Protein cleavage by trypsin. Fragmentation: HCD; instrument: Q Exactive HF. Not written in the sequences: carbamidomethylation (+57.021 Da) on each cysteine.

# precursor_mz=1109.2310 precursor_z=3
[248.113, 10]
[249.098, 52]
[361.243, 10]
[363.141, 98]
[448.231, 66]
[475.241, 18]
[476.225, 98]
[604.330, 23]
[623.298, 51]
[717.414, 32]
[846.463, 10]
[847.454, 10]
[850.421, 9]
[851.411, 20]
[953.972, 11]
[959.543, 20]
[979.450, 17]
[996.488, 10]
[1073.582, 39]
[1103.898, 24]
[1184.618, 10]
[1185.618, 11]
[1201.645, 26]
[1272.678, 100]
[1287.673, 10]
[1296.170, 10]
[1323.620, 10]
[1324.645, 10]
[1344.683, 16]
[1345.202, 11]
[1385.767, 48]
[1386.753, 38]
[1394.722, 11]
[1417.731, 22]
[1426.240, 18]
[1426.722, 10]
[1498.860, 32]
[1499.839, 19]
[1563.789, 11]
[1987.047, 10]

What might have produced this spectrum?
[Gln->pyro-Glu]-QHNIFLDQM[Oxidation]TIDEDKLIAQNLELNETIK (confidence 0.99)

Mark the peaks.
361.243	y3 +TIK
604.330	y5 +NE
717.414	y6 +L
846.463	y7 +E
959.543	y8 +L
1073.582	y9 +N
1201.645	y10 +Q
1272.678	y11 +A
1385.767	y12 +I
1498.860	y13 +L
249.098	b2 +[Gln->pyro-Glu]-QH
363.141	b3 +N
476.225	b4 +I
623.298	b5 +F
851.411	b7 +LD
979.450	b8 +Q
1184.618	y10-NH3
1323.620	b11-NH3
448.231	a4
1185.618	y10-NH3 isotope